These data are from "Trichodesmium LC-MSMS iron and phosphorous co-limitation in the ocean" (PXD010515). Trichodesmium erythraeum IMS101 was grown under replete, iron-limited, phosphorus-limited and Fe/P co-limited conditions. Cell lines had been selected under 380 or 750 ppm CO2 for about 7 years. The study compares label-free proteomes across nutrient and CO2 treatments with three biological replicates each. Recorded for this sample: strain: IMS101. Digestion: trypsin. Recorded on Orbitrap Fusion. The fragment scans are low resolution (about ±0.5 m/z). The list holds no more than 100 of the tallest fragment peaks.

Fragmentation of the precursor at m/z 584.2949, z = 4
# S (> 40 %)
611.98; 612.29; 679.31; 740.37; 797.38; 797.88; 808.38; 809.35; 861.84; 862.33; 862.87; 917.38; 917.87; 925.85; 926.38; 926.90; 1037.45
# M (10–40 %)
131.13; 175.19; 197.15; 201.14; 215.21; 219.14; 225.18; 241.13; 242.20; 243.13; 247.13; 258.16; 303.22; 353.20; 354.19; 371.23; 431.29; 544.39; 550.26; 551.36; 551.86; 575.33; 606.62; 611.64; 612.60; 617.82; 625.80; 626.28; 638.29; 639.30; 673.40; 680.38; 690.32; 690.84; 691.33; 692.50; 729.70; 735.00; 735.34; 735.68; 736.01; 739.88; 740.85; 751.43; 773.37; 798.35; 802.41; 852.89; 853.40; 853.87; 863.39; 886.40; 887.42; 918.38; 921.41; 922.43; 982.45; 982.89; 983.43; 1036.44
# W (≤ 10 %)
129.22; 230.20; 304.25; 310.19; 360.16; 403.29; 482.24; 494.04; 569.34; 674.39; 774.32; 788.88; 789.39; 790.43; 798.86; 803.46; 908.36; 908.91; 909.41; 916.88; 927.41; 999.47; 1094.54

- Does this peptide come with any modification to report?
  No reportable modification.

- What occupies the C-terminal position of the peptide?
  R, arginine.

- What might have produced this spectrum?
  IQELQEDVERYEEELKQR
How sure: confident, 99%

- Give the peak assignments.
  y1 175.19, b2 242.20, y2 303.22, b3-H2O 353.20, b3 371.23, y3 431.29, y11^3+ 494.04, y4 544.39, b5 612.29, y9^2+ 625.80, y5 673.40, y10^2+ 690.32, y11^2+ 740.37, y12^2+ 797.88, y6 802.41, y6 isotope 803.46, y13^2+ 862.33, y14^2+ 926.38, y15^2+ 982.45, y8 1094.54

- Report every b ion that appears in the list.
  b2, b3 and b5.

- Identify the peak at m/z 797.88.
  The signal at m/z 797.88 corresponds to y12^2+, namely the last 12 residues (DVERYEEELKQR), charge 2+.